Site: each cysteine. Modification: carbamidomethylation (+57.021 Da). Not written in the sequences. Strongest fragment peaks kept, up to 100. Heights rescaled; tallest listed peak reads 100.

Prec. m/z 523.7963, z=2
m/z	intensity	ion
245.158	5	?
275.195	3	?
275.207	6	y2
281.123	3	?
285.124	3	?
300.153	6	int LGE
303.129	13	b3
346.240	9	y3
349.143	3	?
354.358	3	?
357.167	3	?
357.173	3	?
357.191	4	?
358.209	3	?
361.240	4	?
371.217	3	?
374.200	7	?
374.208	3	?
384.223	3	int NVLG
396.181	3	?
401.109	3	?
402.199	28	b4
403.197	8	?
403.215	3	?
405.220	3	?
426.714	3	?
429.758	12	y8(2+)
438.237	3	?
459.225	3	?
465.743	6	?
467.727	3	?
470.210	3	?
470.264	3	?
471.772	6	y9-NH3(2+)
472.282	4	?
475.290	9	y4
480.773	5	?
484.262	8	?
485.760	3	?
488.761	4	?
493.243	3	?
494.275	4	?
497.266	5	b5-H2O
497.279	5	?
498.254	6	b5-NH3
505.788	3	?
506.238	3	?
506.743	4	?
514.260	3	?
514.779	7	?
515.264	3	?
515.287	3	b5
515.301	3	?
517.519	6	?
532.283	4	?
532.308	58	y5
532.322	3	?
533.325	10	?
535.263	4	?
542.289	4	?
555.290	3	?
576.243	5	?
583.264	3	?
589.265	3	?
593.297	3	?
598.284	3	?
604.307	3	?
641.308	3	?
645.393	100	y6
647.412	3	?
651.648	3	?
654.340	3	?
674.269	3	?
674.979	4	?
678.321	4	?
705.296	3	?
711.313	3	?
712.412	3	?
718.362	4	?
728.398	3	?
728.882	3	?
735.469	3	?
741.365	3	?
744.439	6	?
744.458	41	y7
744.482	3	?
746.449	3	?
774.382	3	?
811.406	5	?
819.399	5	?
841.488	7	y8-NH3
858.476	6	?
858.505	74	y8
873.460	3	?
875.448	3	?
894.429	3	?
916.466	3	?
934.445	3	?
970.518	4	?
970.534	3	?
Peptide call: STNVLGEAKK - 99%
Molecular formula: C44H79N13O16 | Calculated monoisotopic mass: 1045.5768 Da | Error: +1.2 ppm | Explained intensity: 55% | Cleavages seen: 7 of 9 | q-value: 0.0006 | Source protein: Immunoglobulin G-binding protein A (spa, P38507) | Protein positions: 136-145 | Organism: Staphylococcus aureus | Measured neutral mass: 1045.578 Da | Termini: one end was not made by the enzyme | Order taken from the database: S1-T2

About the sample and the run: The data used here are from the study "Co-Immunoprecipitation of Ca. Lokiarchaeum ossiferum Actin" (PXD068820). Sample source (organism): Candidatus Lokiarchaeum ossiferum. Sample conditions: material: formaldehyde-crosslinked cell lysate; treatment: anti-Lokiactin antibody pull-down; extract: immunoprecipitation, on-bead digest. Proteolysis was carried out with trypsin. Acquired on timsTOF HT.